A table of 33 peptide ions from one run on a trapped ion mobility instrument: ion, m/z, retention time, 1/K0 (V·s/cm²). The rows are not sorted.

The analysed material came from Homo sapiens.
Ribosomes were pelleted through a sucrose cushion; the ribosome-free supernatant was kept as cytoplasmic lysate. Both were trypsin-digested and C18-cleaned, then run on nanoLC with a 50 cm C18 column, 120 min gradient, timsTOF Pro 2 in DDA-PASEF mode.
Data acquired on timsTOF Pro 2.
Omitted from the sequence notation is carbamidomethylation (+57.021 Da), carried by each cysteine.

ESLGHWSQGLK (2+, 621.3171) RT 40.3 min; 1/K0 = 0.937
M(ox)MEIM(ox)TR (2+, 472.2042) RT 22.2 min; 1/K0 = 0.820
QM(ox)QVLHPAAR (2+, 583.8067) RT 14.8 min; 1/K0 = 0.866
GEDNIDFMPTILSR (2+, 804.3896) RT 93.3 min; 1/K0 = 1.007
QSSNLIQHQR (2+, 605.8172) RT 12.0 min; 1/K0 = 0.917
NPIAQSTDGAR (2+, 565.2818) RT 16.8 min; 1/K0 = 0.856
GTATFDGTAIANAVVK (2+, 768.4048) RT 72.4 min; 1/K0 = 1.027
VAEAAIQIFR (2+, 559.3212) RT 70.1 min; 1/K0 = 0.864
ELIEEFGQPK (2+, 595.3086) RT 57.6 min; 1/K0 = 0.913
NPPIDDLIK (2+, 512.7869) RT 64.0 min; 1/K0 = 0.847
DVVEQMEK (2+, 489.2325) RT 30.5 min; 1/K0 = 0.827
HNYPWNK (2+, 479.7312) RT 21.4 min; 1/K0 = 0.786
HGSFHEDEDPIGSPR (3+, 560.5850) RT 26.1 min; 1/K0 = 0.847
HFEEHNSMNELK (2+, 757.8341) RT 20.2 min; 1/K0 = 1.006
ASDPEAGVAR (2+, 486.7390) RT 14.7 min; 1/K0 = 0.792
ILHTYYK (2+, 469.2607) RT 20.4 min; 1/K0 = 0.847
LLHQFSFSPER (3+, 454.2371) RT 55.3 min; 1/K0 = 0.735
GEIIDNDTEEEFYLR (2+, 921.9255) RT 74.6 min; 1/K0 = 1.080
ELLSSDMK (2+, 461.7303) RT 35.6 min; 1/K0 = 0.807
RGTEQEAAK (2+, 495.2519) RT 1.5 min; 1/K0 = 0.796
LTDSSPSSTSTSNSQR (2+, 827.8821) RT 12.2 min; 1/K0 = 1.013
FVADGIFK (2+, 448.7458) RT 64.5 min; 1/K0 = 0.783
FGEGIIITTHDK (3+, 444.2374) RT 52.8 min; 1/K0 = 0.779
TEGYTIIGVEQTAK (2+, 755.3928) RT 59.7 min; 1/K0 = 1.025
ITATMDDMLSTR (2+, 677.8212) RT 61.2 min; 1/K0 = 0.962
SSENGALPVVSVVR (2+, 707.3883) RT 68.1 min; 1/K0 = 0.974
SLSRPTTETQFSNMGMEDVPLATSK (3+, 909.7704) RT 72.4 min; 1/K0 = 0.976
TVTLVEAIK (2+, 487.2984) RT 59.3 min; 1/K0 = 0.801
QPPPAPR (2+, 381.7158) RT 13.0 min; 1/K0 = 0.729
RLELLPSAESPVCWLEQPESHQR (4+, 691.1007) RT 87.5 min; 1/K0 = 0.929
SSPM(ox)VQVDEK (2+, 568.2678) RT 20.7 min; 1/K0 = 0.871
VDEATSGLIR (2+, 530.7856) RT 38.2 min; 1/K0 = 0.842
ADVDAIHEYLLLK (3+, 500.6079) RT 79.0 min; 1/K0 = 0.767